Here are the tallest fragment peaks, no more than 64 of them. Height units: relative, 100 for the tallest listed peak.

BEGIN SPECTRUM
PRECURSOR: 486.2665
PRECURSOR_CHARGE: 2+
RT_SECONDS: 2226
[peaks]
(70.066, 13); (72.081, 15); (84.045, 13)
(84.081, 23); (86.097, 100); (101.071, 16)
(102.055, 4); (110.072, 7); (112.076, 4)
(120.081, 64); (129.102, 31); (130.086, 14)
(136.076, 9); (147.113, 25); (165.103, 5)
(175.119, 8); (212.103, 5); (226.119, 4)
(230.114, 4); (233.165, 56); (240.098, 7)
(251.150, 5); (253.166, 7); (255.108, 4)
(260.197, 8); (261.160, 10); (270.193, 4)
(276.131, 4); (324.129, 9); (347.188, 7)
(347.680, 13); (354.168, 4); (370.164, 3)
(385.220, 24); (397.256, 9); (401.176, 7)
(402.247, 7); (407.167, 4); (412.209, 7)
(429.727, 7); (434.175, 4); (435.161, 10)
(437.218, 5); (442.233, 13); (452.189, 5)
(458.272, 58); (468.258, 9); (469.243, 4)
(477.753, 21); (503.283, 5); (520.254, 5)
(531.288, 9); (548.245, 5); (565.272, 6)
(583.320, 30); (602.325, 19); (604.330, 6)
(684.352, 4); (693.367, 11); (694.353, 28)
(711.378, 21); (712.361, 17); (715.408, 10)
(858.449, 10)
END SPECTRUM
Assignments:
- 147.113: y1 +K
- 260.197: y2 +I
- 397.256: y3 +H
- 583.320: y5 +GE
- 711.378: y6 +Q
- 858.449: y7 +F
- 429.727: y7++
- 261.160: b2 +LF
- 129.102: y1-H2O
- 130.086: y1-NH3
- 693.367: y6-H2O
- 694.353: y6-NH3
- 347.188: y6-H2O++
- 347.680: y6-NH3++
- 233.165: a2
- 477.753: precursor-NH3++
- 251.150: int. HI
- 324.129: int. GEH
- 437.218: int. GEHI
- 452.189: int. QGEH
- 84.045: E-H2O immonium
- 84.081: K-NH3 immonium
- 86.097: L/I immonium
- 101.071: Q immonium
- 102.055: E immonium
- 110.072: H immonium
- 120.081: F immonium
Possible sequences: {"LFQGEHIK": "99%"}
Mods: none | Theoretical neutral mass: 970.5236 Da | Error: -5.3 ppm | Share of listed intensity explained: 62% | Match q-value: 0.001 | Protein: Uncharacterized protein (PBR_0040, D8DXK7) | Position in protein: 297-304 | Organism: Segatella baroniae | Precursor neutral mass: 970.518 Da | Residues the ladder does not order: G4-E5

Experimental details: The biological material was derived from Segatella baroniae B14. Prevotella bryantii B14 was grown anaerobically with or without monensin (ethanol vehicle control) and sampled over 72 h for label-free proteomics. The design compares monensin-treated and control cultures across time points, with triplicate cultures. Sample conditions: strain: B14; material: cells; medium: M2-B. Proteolysis: trypsin. MS instrument: Q Exactive HF | fragmentation: HCD.